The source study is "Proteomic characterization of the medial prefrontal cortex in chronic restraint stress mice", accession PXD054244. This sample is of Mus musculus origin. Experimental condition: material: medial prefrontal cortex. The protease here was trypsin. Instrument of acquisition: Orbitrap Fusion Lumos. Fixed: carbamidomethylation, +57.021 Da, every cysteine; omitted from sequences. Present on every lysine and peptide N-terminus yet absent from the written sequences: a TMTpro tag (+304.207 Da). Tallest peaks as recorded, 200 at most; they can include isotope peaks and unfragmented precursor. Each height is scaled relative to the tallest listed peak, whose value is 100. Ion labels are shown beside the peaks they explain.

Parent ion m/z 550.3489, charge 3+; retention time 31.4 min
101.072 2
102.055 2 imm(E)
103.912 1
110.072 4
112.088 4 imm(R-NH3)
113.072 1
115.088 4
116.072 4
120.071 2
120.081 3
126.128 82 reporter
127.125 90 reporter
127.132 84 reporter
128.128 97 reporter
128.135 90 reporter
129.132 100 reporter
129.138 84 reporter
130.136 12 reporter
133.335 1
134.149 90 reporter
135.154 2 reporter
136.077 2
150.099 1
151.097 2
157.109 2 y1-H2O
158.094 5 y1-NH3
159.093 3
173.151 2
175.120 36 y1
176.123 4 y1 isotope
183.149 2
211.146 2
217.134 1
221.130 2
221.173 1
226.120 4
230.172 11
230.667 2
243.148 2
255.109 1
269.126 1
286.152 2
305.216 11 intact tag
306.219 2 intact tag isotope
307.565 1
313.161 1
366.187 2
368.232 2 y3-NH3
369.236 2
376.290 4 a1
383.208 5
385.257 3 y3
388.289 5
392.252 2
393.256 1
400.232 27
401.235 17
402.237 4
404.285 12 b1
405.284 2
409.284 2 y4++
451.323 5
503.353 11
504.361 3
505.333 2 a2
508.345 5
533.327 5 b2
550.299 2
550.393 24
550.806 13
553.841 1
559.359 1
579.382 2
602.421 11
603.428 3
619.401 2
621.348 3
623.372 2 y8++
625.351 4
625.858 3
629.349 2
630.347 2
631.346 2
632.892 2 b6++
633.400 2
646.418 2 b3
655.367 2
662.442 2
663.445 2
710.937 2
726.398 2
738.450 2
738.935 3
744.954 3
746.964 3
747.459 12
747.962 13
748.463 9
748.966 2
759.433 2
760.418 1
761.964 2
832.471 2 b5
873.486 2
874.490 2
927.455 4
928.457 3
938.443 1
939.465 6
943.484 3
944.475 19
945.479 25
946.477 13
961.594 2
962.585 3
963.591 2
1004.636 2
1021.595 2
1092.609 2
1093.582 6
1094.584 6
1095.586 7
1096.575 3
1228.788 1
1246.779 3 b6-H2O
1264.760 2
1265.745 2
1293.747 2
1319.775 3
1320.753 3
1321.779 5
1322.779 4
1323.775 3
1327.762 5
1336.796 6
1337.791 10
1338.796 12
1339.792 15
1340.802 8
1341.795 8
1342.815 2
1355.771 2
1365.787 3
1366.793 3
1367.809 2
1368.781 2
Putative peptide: VELGEKPLR (very strong, 99%)
Mods: only the fixed ones | Molecular formula: C62[13C]14H131N15[15N]4O20 | Monoisotopic mass: 1648.0169 Da | Error: +4.8 ppm | Backbone bonds with an ion: 6 of 8 | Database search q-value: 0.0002 | Protein: Extended synaptotagmin-1 (Esyt1, Q3U7R1) | Organism: Mus musculus | Order not fixed by the main ion series: G4-E5, P7-L8